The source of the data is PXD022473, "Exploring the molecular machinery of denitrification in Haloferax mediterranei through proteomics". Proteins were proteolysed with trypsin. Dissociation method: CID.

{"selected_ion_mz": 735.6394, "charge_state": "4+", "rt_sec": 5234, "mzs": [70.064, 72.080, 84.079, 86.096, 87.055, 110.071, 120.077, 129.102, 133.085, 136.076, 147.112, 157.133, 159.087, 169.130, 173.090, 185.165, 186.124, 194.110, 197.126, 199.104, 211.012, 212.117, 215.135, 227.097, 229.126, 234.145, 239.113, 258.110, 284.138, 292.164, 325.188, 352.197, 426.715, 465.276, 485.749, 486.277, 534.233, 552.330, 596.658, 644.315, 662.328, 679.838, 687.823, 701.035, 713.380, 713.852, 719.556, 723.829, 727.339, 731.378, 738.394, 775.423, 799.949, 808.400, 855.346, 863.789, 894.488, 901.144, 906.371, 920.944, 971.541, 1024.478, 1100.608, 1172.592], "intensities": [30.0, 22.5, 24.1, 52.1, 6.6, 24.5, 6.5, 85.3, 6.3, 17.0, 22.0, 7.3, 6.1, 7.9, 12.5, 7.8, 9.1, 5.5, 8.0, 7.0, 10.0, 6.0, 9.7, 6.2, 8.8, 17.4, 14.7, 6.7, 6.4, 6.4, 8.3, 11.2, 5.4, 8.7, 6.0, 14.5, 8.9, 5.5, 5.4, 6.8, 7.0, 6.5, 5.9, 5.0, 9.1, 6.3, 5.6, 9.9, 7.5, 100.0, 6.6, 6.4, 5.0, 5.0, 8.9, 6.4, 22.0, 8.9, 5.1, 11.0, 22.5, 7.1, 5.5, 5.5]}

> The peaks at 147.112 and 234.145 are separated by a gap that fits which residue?
The spacing of 87.033 matches serine (S), whose residue mass is 87.032.

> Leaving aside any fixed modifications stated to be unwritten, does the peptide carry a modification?
No, none.

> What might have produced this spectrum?
HTLLSWNDGKPELWYKPVILEGESK (very strong, 99%)

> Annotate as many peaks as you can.
731.38 (precursor-NH3(4+)); 129.10 (y1-H2O); 86.10 (L/I immonium); 70.06 (P immonium); 110.07 (H immonium); 84.08 (K-NH3 immonium); 72.08 (V immonium); 971.54 (y9); 894.49 (y15(2+)); 147.11 (y1); 234.15 (y2); 136.08 (Y immonium); 239.11 (b2); 486.28 (y9(2+)); 173.09 (y3-H2O(2+)); 352.20 (b3); 920.94 (b15(2+)); 186.12 (internal GK); 901.14 (y23(3+)); 465.28 (b4); 1024.48 (b9); 662.33 (y6); 644.32 (y6-H2O); 87.06 (N immonium); 738.39 (b6); 775.42 (y7); 292.16 (internal YK); 596.66 (y15(3+)); 426.72 (b7(2+))